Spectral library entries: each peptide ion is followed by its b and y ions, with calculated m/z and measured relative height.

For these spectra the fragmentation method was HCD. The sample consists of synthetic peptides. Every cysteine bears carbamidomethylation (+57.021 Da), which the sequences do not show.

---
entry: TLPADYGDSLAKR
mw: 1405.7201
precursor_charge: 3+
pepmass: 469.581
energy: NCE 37
mz_array: [175.119, 187.629, 215.139, 244.171, 287.687, 303.214, 345.201, 373.711, 374.251, 455.243, 487.335, 512.757, 548.275, 574.367, 596.801, 689.394, 746.416, 909.479, 1024.506, 1095.543]
intensity_array: [520, 20, 230, 20, 170, 130, 20, 130, 610, 350, 180, 170, 150, 790, 110, 280, 1000, 680, 620, 460]
ann: ["y1", "y3^2+", "b2", "y4^2+", "y5^2+", "y2", "y6^2+", "y7^2+", "y3", "y8^2+", "y4", "y9^2+", "y10^2+", "y5", "y11^2+", "y6", "y7", "y8", "y9", "y10"]

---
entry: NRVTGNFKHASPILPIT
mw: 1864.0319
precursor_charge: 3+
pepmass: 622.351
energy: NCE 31
mz_array: [120.066, 233.150, 271.151, 330.202, 443.286, 471.267, 528.289, 563.299, 606.815, 642.332, 655.342, 697.893, 711.884, 768.426, 789.400, 816.952, 873.494, 917.495, 1054.554]
intensity_array: [100, 40, 10, 440, 30, 10, 20, 50, 150, 20, 80, 80, 360, 1000, 40, 30, 40, 20, 10]
ann: ["y1", "y2", "b2", "y3", "y4", "b4", "b5", "b10^2+", "b11^2+", "b6", "b12^2+", "y13^2+", "b13^2+", "b14^2+", "b7", "b15^2+", "b16^2+", "b8", "b9"]

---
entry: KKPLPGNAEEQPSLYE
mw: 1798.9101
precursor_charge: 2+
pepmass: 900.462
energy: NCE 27
mz_array: [148.060, 257.197, 311.124, 424.208, 467.334, 511.240, 532.790, 564.387, 596.820, 608.293, 645.346, 688.862, 735.451, 745.404, 806.488, 826.936, 836.415, 935.531, 1064.573, 1192.632, 1333.591, 1376.717, 1489.801]
intensity_array: [30, 180, 420, 60, 360, 10, 20, 20, 180, 670, 100, 350, 30, 1000, 40, 760, 20, 60, 110, 470, 80, 30, 20]
ann: ["y1", "b2", "y2", "y3", "b4", "y4", "b10^2+", "b5", "b11^2+", "y5", "b12^2+", "b13^2+", "b7", "b14^2+", "b8", "b15^2+", "y15^2+", "b9", "b10", "b11", "y12", "b13", "b14"]

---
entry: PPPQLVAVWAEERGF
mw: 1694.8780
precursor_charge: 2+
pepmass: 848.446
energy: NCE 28
mz_array: [195.113, 379.209, 420.224, 508.251, 533.308, 632.377, 637.294, 703.414, 708.331, 737.396, 751.394, 799.920, 802.482, 894.410, 993.479, 1064.516, 1163.584, 1276.668, 1501.780]
intensity_array: [70, 20, 20, 50, 40, 40, 10, 20, 40, 30, 200, 1000, 30, 80, 40, 90, 50, 40, 120]
ann: ["b2", "y3", "b4", "y4", "b5", "b6", "y5", "b7", "y6", "b13^2+", "y13^2+", "y14^2+", "b8", "y7", "y8", "y9", "y10", "y11", "y13"]

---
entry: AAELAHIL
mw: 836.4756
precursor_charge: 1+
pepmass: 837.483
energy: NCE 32
mz_array: [143.081, 245.186, 272.124, 382.245, 385.208, 453.282, 456.245, 566.366, 593.304, 706.388]
intensity_array: [50, 20, 170, 490, 180, 110, 270, 40, 1000, 460]
ann: ["b2", "y2", "b3", "y3", "b4", "y4", "b5", "y5", "b6", "b7"]

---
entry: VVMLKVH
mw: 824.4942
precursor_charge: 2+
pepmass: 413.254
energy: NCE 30
mz_array: [156.077, 199.144, 255.145, 314.186, 330.185, 363.720, 383.240, 496.324, 571.364, 627.365, 726.433]
intensity_array: [250, 440, 250, 190, 30, 190, 200, 320, 60, 1000, 180]
ann: ["y1", "b2", "y2", "y5^2+", "b3", "y6^2+", "y3", "y4", "b5", "y5", "y6"]

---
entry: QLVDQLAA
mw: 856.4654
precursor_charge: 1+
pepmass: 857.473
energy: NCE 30
mz_array: [242.150, 341.218, 456.245, 584.304, 697.388, 768.425]
intensity_array: [1000, 570, 810, 550, 260, 130]
ann: ["b2", "b3", "b4", "b5", "b6", "b7"]

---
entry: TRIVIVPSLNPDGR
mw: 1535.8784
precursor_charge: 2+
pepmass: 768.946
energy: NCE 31
mz_array: [175.119, 232.140, 258.156, 371.240, 444.220, 470.309, 558.263, 583.393, 682.461, 718.423, 758.379, 855.432, 866.546, 954.500, 979.630, 1067.584, 1093.673, 1166.653, 1279.737, 1305.753, 1362.774]
intensity_array: [110, 1000, 130, 40, 50, 30, 20, 50, 160, 30, 10, 280, 10, 100, 30, 80, 120, 80, 120, 470, 20]
ann: ["y1", "y2", "b2", "b3", "y4", "b4", "y5", "b5", "b6", "y13^2+", "y7", "y8", "b8", "y9", "b9", "y10", "b10", "y11", "y12", "b12", "b13"]